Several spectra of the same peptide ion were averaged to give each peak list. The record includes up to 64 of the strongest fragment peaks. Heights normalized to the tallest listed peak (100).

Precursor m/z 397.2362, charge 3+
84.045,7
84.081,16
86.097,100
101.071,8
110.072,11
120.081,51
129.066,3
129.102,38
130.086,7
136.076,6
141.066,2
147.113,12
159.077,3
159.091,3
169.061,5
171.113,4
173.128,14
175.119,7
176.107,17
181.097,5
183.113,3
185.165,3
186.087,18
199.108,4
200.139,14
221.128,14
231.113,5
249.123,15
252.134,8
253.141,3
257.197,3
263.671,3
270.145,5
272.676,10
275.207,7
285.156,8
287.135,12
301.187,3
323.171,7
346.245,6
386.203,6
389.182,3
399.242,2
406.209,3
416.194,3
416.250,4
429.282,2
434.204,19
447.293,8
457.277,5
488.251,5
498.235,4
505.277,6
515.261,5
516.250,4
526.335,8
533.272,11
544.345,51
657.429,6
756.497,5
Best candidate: FTGQVLPTAKK - near certain, 99%
Calculated mass: 1188.6867 Da
Bond coverage: 8 of 10
Protein match: 3-hydroxydecanoyl-[acyl-carrier-protein] dehydratase (fabA, P0A6Q3)
Residues: 114-124
Ion assignments: 84.045 is Q-NH3 immonium; 84.081 is K-NH3 immonium; 86.097 is L/I immonium; 101.071 is Q immonium; 120.081 is F immonium; 129.102 is y1-H2O; 130.086 is y1-NH3; 141.066 is int TG-H2O; 147.113 is y1; 159.077 is int TG; 171.113 is int PT-CO; 181.097 is int PT-H2O; 186.087 is int GQ; 199.108 is int PT; 200.139 is int AK; 221.128 is a2; 231.113 is b2-H2O; 249.123 is b2; 252.134 is int PTA-H2O; 253.141 is int PTA-H2O+i; 257.197 is y2-H2O; 263.671 is y5-H2O^2; 270.145 is int PTA; 272.676 is y5^2; 275.207 is y2; 285.156 is int GQV; 287.135 is int TGQ; 301.187 is int TAK; 346.245 is y3; 386.203 is int TGQV; 406.209 is a4; 416.194 is b4-H2O; 429.282 is y4-H2O; 434.204 is b4; 447.293 is y4; 505.277 is a5; 515.261 is b5-H2O; 516.250 is b5-NH3; 526.335 is y5-H2O; 533.272 is b5; 544.345 is y5; 657.429 is y6; 756.497 is y7

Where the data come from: The origin of the sample is Escherichia coli. Precursor fragmentation: HCD.